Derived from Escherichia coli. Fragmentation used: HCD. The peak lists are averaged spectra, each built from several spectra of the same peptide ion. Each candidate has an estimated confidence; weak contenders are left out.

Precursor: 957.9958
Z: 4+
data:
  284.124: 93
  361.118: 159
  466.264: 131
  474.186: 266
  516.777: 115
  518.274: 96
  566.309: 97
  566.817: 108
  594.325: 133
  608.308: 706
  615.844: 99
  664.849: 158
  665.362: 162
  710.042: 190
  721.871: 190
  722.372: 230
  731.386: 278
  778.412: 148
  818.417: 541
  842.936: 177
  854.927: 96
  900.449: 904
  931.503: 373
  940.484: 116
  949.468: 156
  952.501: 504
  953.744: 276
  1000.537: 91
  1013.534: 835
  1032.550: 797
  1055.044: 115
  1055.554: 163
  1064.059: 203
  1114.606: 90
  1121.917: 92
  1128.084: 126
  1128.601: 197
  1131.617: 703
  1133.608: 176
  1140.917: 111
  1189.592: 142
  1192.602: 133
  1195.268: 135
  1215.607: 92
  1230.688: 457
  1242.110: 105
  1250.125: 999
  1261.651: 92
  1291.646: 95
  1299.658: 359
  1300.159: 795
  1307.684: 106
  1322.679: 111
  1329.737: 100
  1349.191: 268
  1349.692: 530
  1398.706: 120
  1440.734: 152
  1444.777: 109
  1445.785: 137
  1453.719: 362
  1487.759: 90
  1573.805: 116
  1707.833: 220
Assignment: RRTEITANSADINLEDLITQ[+0.9840]EDVVVTLSHQGYVK (very strong)
Chemical formula: C164H270N46O59
Calculated mass: 3827.9541 Da
Backbone bonds with an ion: 20 of 33
Protein: DNA gyrase subunit A (gyrA, P0AES4)
Peak assignments:
* 466.264 = y4
* 516.777 = y9 2+
* 566.309 = y10 2+
* 566.817 = y10 2+ isotope
* 594.325 = y5
* 608.308 = b11 2+
* 615.844 = y11 2+
* 664.849 = b12 2+
* 665.362 = b12 2+ isotope
* 721.871 = b13 2+
* 722.372 = b13 2+ isotope
* 731.386 = y6
* 778.412 = b14 2+
* 818.417 = y7
* 842.936 = b15 2+
* 900.449 = b16 2+
* 931.503 = y8
* 953.744 = precursor-NH3 4+
* 1013.534 = b18 2+
* 1032.550 = y9
* 1055.044 = b19-H2O 2+
* 1055.554 = b19-NH3 2+
* 1064.059 = b19 2+
* 1121.917 = b30 3+
* 1131.617 = y10
* 1140.917 = b31 3+
* 1195.268 = b32 3+
* 1215.607 = b11
* 1230.688 = y11
* 1242.110 = b22-NH3 2+
* 1291.646 = b23-NH3 2+
* 1300.159 = b23 2+
* 1307.684 = y23 2+
* 1349.692 = b24 2+
* 1440.734 = b26-H2O 2+
* 1444.777 = y13
* 1445.785 = y13 isotope
* 1573.805 = y14